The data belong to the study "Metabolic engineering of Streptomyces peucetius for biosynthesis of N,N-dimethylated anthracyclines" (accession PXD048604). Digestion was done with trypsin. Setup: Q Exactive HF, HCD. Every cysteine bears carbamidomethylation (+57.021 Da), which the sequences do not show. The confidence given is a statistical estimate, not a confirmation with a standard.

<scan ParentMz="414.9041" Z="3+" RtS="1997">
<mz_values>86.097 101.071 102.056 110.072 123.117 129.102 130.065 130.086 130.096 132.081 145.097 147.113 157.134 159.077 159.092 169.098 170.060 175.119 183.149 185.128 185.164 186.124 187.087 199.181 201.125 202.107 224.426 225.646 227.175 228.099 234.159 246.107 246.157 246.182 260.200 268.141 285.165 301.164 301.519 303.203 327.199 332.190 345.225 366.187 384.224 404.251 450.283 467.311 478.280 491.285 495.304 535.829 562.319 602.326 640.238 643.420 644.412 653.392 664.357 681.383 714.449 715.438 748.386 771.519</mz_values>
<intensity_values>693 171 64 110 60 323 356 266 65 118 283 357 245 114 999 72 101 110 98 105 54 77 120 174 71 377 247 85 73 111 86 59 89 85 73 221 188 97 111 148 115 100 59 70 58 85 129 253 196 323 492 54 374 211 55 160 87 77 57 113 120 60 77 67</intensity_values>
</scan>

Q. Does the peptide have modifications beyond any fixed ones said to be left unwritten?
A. No modifications to list.

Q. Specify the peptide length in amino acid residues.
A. Its length is 11 residues.

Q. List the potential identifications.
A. QRPLWASTGVK (confidence 99%)

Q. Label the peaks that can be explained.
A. 147.11 -> y_1; 246.18 -> y_2; 303.20 -> y_3; 404.25 -> y_4; 491.29 -> y_5; 562.32 -> y_6; 285.17 -> b_2; 495.30 -> b_4; 681.38 -> b_5; 129.10 -> y_1-H2O; 130.09 -> y_1-NH3; 366.19 -> y_7-NH3²⁺; 268.14 -> b_2-NH3; 478.28 -> b_4-NH3; 664.36 -> b_5-NH3; 332.19 -> b_5-H2O²⁺; 101.07 -> a_1; 467.31 -> a_4; 653.39 -> a_5; 159.08 -> AS internal; 228.10 -> STG-H2O internal; 246.11 -> STG internal; 86.10 -> immonium L/I; 159.09 -> immonium W

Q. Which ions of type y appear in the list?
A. y1, y2, y3, y4, y5 and y6.

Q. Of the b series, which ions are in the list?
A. b2, b4 and b5.